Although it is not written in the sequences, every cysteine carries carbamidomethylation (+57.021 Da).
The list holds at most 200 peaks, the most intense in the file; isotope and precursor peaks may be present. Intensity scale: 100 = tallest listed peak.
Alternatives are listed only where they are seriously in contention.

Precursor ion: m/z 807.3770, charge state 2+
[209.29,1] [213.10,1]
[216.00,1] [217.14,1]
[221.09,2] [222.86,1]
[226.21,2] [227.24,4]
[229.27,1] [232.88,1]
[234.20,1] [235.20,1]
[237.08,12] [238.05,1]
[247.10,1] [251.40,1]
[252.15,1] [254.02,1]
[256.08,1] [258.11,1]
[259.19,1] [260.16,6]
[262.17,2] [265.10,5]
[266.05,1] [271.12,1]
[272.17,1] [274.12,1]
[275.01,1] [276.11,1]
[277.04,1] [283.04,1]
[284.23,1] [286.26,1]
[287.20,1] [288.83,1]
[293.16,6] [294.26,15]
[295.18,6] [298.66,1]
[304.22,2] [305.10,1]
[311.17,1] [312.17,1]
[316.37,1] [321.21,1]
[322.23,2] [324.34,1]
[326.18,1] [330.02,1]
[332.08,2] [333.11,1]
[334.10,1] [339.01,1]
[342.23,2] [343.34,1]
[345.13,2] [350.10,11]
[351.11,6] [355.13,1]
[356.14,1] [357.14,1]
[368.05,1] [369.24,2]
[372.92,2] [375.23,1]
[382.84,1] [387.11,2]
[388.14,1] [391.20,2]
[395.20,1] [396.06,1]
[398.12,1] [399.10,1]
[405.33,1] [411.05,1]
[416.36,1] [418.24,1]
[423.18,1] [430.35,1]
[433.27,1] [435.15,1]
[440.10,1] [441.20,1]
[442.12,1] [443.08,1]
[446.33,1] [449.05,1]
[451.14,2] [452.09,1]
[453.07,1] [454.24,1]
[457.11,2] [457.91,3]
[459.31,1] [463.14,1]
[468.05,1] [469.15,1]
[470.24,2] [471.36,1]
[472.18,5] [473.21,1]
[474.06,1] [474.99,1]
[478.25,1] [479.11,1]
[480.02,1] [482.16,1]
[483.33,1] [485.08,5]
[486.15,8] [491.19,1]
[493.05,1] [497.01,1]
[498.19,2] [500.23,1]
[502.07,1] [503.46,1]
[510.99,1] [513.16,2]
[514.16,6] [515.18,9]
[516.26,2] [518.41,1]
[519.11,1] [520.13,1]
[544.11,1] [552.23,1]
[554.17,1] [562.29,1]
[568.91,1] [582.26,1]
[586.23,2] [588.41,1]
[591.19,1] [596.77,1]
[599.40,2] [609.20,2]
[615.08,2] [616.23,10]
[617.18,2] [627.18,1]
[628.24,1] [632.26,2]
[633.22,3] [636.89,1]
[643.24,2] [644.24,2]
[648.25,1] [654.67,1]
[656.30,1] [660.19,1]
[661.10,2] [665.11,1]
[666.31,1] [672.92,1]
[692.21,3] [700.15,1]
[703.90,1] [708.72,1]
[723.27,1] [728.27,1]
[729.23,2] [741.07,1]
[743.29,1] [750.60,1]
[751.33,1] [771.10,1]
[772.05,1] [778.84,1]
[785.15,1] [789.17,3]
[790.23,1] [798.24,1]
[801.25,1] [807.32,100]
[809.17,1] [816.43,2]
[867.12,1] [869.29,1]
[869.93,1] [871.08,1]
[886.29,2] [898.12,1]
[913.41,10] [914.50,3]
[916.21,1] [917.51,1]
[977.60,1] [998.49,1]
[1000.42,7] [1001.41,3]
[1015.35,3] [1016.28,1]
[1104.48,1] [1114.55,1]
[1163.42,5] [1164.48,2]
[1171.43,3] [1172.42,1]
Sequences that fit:
#1 TYGEYSPSLPQESR | very strong
Modifications: none
Elemental formula: C70H104N18O26
Calculated mass: 1612.7369 Da
Matched intensity: 16%
Backbone bonds with an ion: 10 of 13
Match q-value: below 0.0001
Protein match: Uncharacterized transcriptional regulatory protein YvcP (yvcP, O06978)
Taxon: Bacillus subtilis
Residues whose order the peaks leave open: T1-Y2, G3-E4, S13-R14
Fragment annotation:
a2 237.08
b2-H2O 247.10
y2 262.17
b2 265.10
y3 391.20
a4 423.18
b4 451.14
y4 519.11
a5 586.23
y5 616.23
y5 13C 617.18
y6 729.23
y7 816.43
y8 913.41
y8 13C 914.50
y9 1000.42
y9 13C 1001.41
y10 1163.42
y10 13C 1164.48

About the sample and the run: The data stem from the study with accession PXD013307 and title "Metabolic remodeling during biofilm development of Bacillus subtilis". The biological material was derived from Bacillus subtilis subsp. subtilis NCIB 3610 = ATCC 6051 = DSM 10. Sample details: strain: NCIB 3610; material: pellicle biofilm cells; time: 32 h. Cleaved with trypsin. Spectra were acquired by HCD fragmentation. Fragment m/z values are accurate only to about 0.5.